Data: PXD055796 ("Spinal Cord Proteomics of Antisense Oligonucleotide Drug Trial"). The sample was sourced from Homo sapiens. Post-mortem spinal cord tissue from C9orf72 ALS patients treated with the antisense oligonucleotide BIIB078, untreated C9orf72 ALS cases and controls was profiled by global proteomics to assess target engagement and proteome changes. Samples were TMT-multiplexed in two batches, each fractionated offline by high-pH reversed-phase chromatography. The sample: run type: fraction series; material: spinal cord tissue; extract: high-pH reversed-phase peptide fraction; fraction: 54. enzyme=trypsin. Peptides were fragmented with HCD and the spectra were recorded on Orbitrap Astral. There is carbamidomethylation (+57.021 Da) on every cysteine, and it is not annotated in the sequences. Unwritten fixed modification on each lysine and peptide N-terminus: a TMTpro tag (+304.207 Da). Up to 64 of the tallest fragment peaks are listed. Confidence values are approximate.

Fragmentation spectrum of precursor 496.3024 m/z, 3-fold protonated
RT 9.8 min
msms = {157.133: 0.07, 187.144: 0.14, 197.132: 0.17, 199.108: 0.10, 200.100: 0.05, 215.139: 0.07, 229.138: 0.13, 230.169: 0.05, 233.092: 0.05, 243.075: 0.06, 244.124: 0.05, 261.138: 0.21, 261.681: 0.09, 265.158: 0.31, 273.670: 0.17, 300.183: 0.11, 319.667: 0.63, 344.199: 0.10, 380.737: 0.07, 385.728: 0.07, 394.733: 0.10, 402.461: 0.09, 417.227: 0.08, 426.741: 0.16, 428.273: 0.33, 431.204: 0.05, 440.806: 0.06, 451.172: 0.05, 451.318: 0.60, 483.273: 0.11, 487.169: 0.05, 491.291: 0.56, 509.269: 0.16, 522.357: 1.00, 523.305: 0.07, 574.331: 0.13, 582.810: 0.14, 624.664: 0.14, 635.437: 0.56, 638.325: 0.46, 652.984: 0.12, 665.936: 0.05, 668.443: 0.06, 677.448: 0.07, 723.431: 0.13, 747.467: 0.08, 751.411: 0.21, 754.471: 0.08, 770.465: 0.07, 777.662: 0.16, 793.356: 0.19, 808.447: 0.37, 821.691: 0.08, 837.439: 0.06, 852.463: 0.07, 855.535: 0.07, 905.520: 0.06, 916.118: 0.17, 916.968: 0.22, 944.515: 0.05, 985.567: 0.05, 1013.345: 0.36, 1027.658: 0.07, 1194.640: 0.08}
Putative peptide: WM[Oxidation]LTLAK
Assignment confidence: 99%
Calculated monoisotopic mass: 1485.8875 Da
Mass error: -1.4 ppm
Intensity explained: 35%
Cleavages seen: 6 of 6
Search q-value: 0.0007
Source protein: 2',3'-cyclic-nucleotide 3'-phosphodiesterase (CNP, P09543)
Location: 380-386
Protein's organism: Homo sapiens
Order not shown by the fragments: none
Peak assignments:
261.681: y2(2+)
451.318: y1
491.291: b1
522.357: y2
574.331: b2-CH4SO
635.437: y3
638.325: b2
751.411: b3
852.463: b4